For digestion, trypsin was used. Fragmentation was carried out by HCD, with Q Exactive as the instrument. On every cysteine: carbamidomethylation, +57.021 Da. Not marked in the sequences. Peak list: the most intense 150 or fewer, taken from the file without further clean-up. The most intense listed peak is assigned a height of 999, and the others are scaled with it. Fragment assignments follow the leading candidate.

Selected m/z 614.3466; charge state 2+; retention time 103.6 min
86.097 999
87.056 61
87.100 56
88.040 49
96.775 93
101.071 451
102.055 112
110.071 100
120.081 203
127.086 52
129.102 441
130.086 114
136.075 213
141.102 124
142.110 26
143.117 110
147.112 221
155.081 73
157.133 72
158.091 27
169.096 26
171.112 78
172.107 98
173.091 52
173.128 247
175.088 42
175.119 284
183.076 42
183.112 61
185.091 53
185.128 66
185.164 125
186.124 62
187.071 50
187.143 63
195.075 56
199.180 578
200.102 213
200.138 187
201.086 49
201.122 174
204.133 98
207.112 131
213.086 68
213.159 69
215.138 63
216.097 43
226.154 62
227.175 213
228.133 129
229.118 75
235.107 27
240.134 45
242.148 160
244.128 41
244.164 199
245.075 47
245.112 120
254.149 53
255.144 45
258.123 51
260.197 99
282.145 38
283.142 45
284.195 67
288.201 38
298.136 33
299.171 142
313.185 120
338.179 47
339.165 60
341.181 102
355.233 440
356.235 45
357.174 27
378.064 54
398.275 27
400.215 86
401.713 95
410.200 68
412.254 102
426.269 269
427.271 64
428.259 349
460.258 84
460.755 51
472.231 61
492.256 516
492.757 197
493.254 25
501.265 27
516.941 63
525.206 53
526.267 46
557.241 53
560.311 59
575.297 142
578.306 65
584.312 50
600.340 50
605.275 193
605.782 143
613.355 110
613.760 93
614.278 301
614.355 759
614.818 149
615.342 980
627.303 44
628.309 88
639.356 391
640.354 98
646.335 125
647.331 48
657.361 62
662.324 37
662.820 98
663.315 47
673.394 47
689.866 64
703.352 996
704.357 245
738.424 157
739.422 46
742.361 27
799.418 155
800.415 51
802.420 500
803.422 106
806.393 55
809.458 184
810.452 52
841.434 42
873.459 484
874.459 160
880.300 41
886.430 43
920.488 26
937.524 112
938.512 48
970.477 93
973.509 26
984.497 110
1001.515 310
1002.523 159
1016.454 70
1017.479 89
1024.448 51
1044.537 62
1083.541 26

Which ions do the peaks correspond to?
175.119 -> y1, 428.259 -> y4, 575.297 -> y5, 646.335 -> y6, 703.352 -> y7, 802.420 -> y8, 401.713 -> y8(2+), 873.459 -> y9, 1001.515 -> y10, 501.265 -> y10(2+), 227.175 -> b2, 355.233 -> b3, 426.269 -> b4, 158.091 -> y1-NH3, 639.356 -> y7-CH4SO, 738.424 -> y8-CH4SO, 809.458 -> y9-CH4SO, 937.524 -> y10-CH4SO, 984.497 -> y10-NH3, 199.180 -> a2, 398.275 -> a4, 228.133 -> int AVG, 254.149 -> int PGV, 299.171 -> int QAV, 313.185 -> int IQA, 412.254 -> int IQAV, 86.097 -> immonium L/I, 101.071 -> immonium Q, 87.100 -> immonium L/I iso1, 356.235 -> b3 iso1, 427.271 -> b4 iso1, 640.354 -> y7-CH4SO iso1, 704.357 -> y7 iso1, 739.422 -> y8-CH4SO iso1, 803.422 -> y8 iso1, 874.459 -> y9 iso1, 1002.523 -> y10 iso1

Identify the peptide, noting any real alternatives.
LIQAVGAM[Oxidation]PGVR
ID confidence: 99%
Other possibilities: nothing close

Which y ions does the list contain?
y1, y4, y5, y6, y7, y8, y9 and y10.

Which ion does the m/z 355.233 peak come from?
m/z 355.233 represents b3, namely the first 3 residues (LIQ), charge 1+.

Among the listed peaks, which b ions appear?
b2, b3 and b4.

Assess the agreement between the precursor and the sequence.
Calculated m/z: 614.3475; error: -1.5 ppm.